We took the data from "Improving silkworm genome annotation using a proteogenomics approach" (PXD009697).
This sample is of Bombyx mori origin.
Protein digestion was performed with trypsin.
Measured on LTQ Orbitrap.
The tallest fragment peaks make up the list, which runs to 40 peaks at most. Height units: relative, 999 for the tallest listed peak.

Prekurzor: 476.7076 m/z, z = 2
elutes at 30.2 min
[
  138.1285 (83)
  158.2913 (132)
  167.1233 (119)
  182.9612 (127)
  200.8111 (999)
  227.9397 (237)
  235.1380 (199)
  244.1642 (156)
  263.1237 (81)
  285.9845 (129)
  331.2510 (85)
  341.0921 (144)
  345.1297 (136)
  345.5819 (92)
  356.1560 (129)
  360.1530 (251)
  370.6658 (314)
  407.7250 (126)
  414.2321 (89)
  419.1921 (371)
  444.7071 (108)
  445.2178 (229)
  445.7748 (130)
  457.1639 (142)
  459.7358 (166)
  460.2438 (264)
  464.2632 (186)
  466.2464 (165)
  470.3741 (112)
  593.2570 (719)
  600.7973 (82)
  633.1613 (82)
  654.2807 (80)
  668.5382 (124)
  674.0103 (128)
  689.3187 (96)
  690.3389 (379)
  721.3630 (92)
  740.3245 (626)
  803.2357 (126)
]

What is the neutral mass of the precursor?
Multiplying (m/z − 1.00728) by 2 gives a neutral mass of 951.401 Da.

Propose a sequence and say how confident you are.
DPFDSM(+15.99)PK
Posterior probability: 98%

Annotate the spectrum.
244.1642 y2
593.2570 y5
740.3245 y6
370.6658 y6++
419.1921 y7++
360.1530 b3
414.2321 y4-CH4SO
444.7071 p-CH4SO++